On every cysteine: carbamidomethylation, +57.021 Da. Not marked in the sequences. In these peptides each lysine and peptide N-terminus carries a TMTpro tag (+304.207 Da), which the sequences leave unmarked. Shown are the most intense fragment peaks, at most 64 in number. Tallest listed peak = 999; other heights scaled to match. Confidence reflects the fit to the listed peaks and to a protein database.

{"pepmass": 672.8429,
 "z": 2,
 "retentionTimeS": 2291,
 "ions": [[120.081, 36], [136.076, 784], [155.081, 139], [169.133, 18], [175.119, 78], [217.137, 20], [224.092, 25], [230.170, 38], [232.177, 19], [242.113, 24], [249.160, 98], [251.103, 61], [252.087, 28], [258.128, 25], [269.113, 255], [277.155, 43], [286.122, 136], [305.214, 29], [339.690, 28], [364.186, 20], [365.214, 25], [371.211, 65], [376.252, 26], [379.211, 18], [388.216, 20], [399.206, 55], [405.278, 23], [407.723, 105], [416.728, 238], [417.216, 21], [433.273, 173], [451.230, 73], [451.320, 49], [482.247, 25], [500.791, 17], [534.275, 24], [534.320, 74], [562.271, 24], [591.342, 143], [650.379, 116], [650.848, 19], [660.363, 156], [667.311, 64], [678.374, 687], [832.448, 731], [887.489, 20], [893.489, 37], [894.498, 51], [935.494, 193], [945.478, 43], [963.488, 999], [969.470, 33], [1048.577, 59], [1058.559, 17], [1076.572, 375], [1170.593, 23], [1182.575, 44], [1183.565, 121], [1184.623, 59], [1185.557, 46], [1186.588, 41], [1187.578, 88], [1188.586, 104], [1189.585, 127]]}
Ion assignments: y2 +YS (269.113); y6 (667.311); b1 +Q (433.273); b2 +T (534.320); b3 +G (591.342); b4 +S (678.374); b6 +PG (832.448); b7 +M (963.488); b8 +I (1076.572); y2-H2O (251.103); y3-H2O (364.186); b4-H2O (660.363); b7-H2O (945.478); b8-H2O (1058.559); a1 (405.278); a4 (650.379); a7 (935.494); a8 (1048.577); PG internal (155.081); GSP internal (242.113); IY-CO internal (249.160); IY internal (277.155); PGM internal (286.122); PGMI internal (399.206); PGMIY internal (562.271); immonium Y (136.076); cleaved tag (305.214)
Interpretation: QTGSPGMIYS
Confidence in the match: 99%
Modifications: only the fixed ones
Calculated monoisotopic mass: 1343.6716 Da
Mass error: -0.3 ppm
Cleavages seen: 7 of 9
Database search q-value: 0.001
Organism: Mus musculus
Neutral mass: 1343.671 Da
Termini: one end was not made by the enzyme

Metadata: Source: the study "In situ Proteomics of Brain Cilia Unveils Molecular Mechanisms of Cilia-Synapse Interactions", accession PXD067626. Derived from Mus musculus. Proximity biotinylation with an Arl13b-TurboID knock-in mouse was used to map the proteome of primary cilia in brain and compare it with kidney cilia. Streptavidin-enriched biotinylated proteins from TurboID and control tissues were quantified by multiplexed TMTpro proteomics after high-pH fractionation. Sample details: extract: streptavidin-enriched biotinylated proteins; fraction: fraction 4. Proteolysis was carried out with trypsin. How were the ions fragmented? By HCD.